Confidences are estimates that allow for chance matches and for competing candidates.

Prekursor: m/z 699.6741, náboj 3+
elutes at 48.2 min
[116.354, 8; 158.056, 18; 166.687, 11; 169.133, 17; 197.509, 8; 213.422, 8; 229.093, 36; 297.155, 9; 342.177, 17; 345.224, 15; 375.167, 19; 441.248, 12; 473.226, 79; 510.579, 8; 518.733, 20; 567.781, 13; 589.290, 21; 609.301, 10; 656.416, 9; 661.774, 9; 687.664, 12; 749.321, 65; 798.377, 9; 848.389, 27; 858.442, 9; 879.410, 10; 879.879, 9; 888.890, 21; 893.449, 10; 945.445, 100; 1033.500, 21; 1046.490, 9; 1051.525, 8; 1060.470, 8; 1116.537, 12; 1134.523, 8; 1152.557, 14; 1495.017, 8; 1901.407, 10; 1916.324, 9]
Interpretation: [+43.0058]-NALVSHLDGTTPVC[+57.0215]EDIGR [99%]
PTMs: carbamylation on the N-terminus and carbamidomethylation on C14
Calculated mass: 2095.9957 Da
Bond coverage: 11 of 18
From protein: Cytochrome b-c1 complex subunit 1, mitochondrial (UQCRC1, P31930)
Position in protein: 397-415
Species: Homo sapiens
Measured neutral mass: 2096.000 Da
Residues whose order the peaks leave open: S5-D8, G9-T10, E15-D16, I17-R19
Marked peaks: b1 158.06; b2 229.09; b3 342.18; y3 345.22; y6(2+) 375.17; b4 441.25; y8(2+) 473.23; b11-H2O(2+) 567.78; y5 589.29; y6 749.32; y7 848.39; b8 893.45; y8 945.45; b10-H2O 1033.50; y9 1046.49; b10 1051.53; b11 1152.56

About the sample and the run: Organism: Homo sapiens. Conditions of this sample: clinical group: histologically normal; time: adult; material: heart; extract: basic reversed-phase peptide fractionation; method: basic reversed-phase fractionation, LTQ Orbitrap Velos; fraction: 01. Proteins were cut into peptides with trypsin. Fragmented by HCD.